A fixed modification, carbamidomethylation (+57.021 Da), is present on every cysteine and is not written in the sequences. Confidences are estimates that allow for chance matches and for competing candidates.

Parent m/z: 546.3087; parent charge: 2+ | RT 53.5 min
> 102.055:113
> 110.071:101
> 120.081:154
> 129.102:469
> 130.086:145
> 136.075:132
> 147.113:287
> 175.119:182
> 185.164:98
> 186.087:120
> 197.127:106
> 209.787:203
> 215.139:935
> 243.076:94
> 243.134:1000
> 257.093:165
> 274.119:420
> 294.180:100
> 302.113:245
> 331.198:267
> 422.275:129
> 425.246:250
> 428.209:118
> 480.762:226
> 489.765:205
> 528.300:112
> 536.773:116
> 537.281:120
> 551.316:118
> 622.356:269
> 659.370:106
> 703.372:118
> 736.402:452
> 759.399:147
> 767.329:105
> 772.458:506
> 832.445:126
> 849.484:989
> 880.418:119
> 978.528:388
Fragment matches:
147.113  y1 +K
294.180  y2 +F
422.275  y3 +K
551.316  y4 +E
622.356  y5 +A
736.402  y6 +N
849.484  y7 +L
425.246  y7²⁺
978.528  y8 +E
489.765  y8²⁺
243.134  b2 +IE
129.102  y1-H2O
130.086  y1-NH3
480.762  y8-H2O²⁺
215.139  a2
186.087  internal-NA
102.055  imm(E)
120.081  imm(F)
Matches: {"IELNAEKFK": "99%"}
PTMs: none | Formula: C50H82N12O15 | Precursor error: +0.5 ppm | Matched intensity: 63% | Backbone bonds with an ion: 8 of 8 | Organism: Homo sapiens | Measured neutral mass: 1090.603 Da | Stretches of unproven order: none

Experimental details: Sample: Homo sapiens. Sample conditions: material: cultured breast cancer cells. The digest was prepared with trypsin. MS2 fragmentation method: HCD.